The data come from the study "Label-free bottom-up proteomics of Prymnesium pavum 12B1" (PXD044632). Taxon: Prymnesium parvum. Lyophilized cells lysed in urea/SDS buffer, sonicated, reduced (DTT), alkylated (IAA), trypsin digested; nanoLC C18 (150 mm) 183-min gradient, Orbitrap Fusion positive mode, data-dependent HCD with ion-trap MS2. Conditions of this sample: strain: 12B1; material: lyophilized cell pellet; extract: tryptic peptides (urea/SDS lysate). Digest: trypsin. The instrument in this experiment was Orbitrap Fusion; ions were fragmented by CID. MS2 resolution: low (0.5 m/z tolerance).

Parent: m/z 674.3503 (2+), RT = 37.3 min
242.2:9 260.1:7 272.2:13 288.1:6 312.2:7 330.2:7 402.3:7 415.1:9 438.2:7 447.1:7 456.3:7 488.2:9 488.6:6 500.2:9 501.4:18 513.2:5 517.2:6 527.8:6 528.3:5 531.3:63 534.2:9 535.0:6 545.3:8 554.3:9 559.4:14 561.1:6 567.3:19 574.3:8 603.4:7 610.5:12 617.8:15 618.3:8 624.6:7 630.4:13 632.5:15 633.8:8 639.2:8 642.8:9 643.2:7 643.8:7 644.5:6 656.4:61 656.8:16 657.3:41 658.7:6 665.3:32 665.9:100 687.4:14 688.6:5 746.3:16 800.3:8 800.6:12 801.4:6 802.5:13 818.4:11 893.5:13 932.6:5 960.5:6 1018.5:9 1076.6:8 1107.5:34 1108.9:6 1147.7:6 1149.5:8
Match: LSESEDGELIKK 99%
Modifications: none | Chemical formula: C57H98N14O23 | Error: -5.1 ppm | Intensity explained: 19% | Bond coverage: 8 of 11 | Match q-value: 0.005 | From protein: Uncharacterized protein (AB1Y20_001598, A0AB34K876) | Species: Prymnesium parvum | Measured neutral mass: 1346.686 Da | Residues whose order the peaks leave open: S4-E5, I10-K12
Peaks accounted for: 312.2 [b3-H2O], 330.2 [b3], 501.4 [y4], 528.3 [b5-H2O], 574.3 [y10++], 617.8 [y11++], 630.4 [y5], 643.2 [b6-H2O], 665.3 [precursor-H2O++], 687.4 [y6], 802.5 [y7], 960.5 [b9], 1018.5 [y9], 1147.7 [y10]